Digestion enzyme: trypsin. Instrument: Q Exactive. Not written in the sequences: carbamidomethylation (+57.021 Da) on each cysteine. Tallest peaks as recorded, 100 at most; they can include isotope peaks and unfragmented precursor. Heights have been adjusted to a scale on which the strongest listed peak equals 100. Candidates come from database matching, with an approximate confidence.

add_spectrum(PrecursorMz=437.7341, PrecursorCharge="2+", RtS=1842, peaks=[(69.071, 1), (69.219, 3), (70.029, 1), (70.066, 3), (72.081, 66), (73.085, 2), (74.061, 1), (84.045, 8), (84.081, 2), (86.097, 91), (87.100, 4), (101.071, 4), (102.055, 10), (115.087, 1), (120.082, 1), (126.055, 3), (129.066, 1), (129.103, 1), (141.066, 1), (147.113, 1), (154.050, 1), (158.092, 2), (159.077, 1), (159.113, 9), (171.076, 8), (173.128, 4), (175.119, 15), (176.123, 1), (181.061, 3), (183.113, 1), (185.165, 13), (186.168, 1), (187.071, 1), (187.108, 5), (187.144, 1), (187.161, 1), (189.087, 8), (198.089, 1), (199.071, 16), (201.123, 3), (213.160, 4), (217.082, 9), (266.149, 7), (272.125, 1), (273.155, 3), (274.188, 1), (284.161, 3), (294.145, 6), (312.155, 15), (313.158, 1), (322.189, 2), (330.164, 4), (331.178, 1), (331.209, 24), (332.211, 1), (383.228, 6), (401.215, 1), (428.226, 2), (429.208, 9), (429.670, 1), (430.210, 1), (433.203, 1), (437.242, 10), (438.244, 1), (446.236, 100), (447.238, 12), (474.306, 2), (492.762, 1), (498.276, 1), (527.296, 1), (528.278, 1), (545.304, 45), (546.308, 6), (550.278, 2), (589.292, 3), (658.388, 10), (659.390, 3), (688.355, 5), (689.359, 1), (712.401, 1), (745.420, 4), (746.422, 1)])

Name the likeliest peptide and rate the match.
ESLVDGVR
Confidence: 99%

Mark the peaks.
| m/z | ion |
|---|---|
| 446.236 | y4 |
| 86.097 | immonium L/I |
| 72.081 | immonium V |
| 545.304 | y5 |
| 331.209 | y3 |
| 199.071 | b2-H2O |
| 175.119 | y1 |
| 312.155 | b3-H2O |
| 185.165 | internal-LV-CO |
| 447.238 | y4 isotope |
| 658.388 | y6 |
| 102.055 | a1 |
| 217.082 | b2 |
| 429.208 | y4-NH3 |
| 189.087 | a2 |
| 84.045 | immonium E-H2O |
| 546.308 | y5 isotope |
| 173.128 | internal-SL-CO |
| 330.164 | b3 |
| 745.420 | y7 |
| 87.100 | immonium L/I isotope |
| 213.160 | internal-LV |
| 201.123 | internal-SL |
| 273.155 | y5++ |
| 659.390 | y6 isotope |
| 428.226 | y4-H2O |
| 158.092 | y1-NH3 |
| 73.085 | immonium V isotope |
| 332.211 | y3 isotope |
| 430.210 | y4-NH3 isotope |
| 274.188 | y2 |
| 527.296 | y5-H2O |
| 176.123 | y1 isotope |
| 183.113 | internal-SL-H2O |
| 528.278 | y5-NH3 |
| 313.158 | b3-H2O isotope |
| 746.422 | y7 isotope |
| 272.125 | internal-VDG |
| 186.168 | internal-LV-CO isotope |

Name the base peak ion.
m/z 446.236, ion y4, the last 4 residues (DGVR), charge 1+.

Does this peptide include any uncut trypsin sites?
There are none.

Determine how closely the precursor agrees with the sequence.
Error in ppm: -2.2 (calculated m/z 437.7351).